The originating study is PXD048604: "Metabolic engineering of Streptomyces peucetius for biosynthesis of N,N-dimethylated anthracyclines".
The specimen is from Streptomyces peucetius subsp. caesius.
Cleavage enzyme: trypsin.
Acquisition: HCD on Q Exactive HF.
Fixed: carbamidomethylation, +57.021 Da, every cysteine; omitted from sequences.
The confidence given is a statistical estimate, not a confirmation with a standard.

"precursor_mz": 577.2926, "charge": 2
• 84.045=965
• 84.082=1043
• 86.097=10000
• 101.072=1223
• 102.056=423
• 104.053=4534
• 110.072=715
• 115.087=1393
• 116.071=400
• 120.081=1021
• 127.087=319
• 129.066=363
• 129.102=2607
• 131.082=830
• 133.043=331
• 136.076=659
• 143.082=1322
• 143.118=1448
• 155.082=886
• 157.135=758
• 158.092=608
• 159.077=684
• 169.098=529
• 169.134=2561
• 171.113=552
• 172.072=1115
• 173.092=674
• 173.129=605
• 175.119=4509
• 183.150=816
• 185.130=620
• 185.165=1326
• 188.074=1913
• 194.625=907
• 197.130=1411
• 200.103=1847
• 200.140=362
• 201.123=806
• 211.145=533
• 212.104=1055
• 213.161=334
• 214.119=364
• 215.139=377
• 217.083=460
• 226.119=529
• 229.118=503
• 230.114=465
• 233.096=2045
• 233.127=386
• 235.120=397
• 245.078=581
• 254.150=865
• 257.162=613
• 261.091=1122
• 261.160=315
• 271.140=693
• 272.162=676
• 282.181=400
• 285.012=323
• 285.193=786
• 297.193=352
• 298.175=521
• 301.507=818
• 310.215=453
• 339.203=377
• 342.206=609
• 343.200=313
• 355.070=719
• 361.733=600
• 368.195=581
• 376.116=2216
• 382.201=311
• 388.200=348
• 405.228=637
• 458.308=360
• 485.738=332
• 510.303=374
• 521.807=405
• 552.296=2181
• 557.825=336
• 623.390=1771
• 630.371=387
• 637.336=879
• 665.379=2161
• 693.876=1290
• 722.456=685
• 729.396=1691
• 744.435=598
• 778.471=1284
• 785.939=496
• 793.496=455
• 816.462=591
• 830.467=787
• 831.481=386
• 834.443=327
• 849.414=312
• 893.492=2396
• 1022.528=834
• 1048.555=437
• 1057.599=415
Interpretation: MEDLLFMVR
Confidence: almost certain
Modifications: none
Elemental formula: C51H84N12O14S2
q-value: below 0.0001
Order taken from the database: M7-V8
Assigned peaks: 86.10: Imm-L/I | 104.05: Imm-M | 175.12: y(1)+ | 893.49: y(7)+ | 376.12: b(3)+ | 552.30: y(4)+ | 665.38: y(5)+ | 233.10: a(2)+ | 778.47: y(6)+ | 261.09: b(2)+ | 120.08: Imm-F | 84.05: Imm-E-H2O | 1022.53: y(8)+ | 405.23: y(3)+ | 257.16: y(2)-NH3+ | 158.09: y(1)-NH3+ | 102.06: Imm-E | 388.20: y(3)-NH3+